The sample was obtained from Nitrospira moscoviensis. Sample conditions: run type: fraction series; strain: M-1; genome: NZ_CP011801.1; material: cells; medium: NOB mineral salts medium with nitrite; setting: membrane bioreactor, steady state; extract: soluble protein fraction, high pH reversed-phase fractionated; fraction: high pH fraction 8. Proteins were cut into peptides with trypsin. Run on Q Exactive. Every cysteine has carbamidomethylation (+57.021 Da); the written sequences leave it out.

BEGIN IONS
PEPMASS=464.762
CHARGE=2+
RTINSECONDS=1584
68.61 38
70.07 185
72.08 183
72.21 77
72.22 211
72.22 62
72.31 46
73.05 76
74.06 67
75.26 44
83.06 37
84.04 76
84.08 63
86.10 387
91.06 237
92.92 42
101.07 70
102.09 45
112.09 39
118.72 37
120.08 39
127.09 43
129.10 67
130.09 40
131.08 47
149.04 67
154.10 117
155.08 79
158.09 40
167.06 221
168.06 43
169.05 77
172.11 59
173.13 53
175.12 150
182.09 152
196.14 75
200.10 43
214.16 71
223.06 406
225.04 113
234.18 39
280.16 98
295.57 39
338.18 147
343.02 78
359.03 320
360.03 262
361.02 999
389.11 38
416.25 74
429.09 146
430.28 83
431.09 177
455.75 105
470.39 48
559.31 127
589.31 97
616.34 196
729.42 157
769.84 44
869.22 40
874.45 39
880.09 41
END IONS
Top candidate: QALGPSSLR (0.95)
PTMs: none
Calculated monoisotopic mass: 927.5138 Da
Explained intensity: 25%
Cleavages seen: 4 of 8
Protein: Bifunctional Phosphomannomutase/phosphoglucomutase (manB, A0A0K2GFY5)
Position in protein: 396-404
Organism: Nitrospira moscoviensis
Neutral mass: 927.509 Da
Residues the ladder does not order: Q1-A2, P5-L8
Interpreted peaks: 175.12 [y1]; 559.31 [y5]; 280.16 [y5++]; 616.34 [y6]; 729.42 [y7]; 200.10 [b2]; 158.09 [y1-NH3]; 182.09 [b2-H2O]; 101.07 [a1]; 172.11 [a2]; 455.75 [precursor-H2O++]; 70.07 [immonium P]; 84.04 [immonium Q-NH3]; 86.10 [immonium L/I]; 112.09 [immonium R-NH3]